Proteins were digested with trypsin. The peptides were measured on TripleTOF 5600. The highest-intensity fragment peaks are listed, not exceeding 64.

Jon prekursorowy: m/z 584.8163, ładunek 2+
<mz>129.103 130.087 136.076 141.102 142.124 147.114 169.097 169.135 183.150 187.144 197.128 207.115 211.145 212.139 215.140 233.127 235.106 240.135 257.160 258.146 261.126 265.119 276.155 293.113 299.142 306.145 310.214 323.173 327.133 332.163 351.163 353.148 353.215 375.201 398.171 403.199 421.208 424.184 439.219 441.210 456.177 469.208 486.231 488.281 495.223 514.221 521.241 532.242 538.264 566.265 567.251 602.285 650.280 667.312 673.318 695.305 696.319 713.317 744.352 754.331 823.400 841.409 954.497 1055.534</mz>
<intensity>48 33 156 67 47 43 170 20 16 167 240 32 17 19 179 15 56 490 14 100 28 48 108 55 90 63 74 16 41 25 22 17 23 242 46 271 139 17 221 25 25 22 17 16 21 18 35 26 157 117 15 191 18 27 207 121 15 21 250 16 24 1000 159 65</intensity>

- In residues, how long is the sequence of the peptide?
  A total of 10 residues.

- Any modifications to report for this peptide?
  Modifications to report: none.

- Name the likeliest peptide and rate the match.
  ITIPAAYYEK
Confidence in the match: 99%

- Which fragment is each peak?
  y1 at 147.114, y2 at 276.155, y3 at 439.219, y4 at 602.285, y5 at 673.318, y6 at 744.352, y7 at 841.409, y7^2 at 421.208, y8 at 954.497, y9 at 1055.534, b2 at 215.140, y1-H2O at 129.103, y1-NH3 at 130.087, y2-H2O at 258.146, y7-H2O at 823.400, b2-H2O at 197.128, b3-H2O at 310.214, a2 at 187.144, int PA-CO at 141.102, int PA at 169.097, int IP-CO at 183.150, int IP at 211.145, int AY at 235.106, int PAA at 240.135, int YE-CO at 265.119, int YE at 293.113, int YY-CO at 299.142, int AAY at 306.145, int YY at 327.133, int AYY at 398.171, int PAAY at 403.199, int YYE at 456.177, int AAYY at 469.208, int PAAYY at 566.265, int PAAYYE at 695.305, imm Y at 136.076

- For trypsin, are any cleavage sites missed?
  There are none.

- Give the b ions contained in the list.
  b2.

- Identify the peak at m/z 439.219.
  The ion observed at m/z 439.219 is y3. It represents the last 3 residues (YEK), charge 1+.

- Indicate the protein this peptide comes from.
  Zonadhesin (ZAN, P57999), residues 1511 to 1520.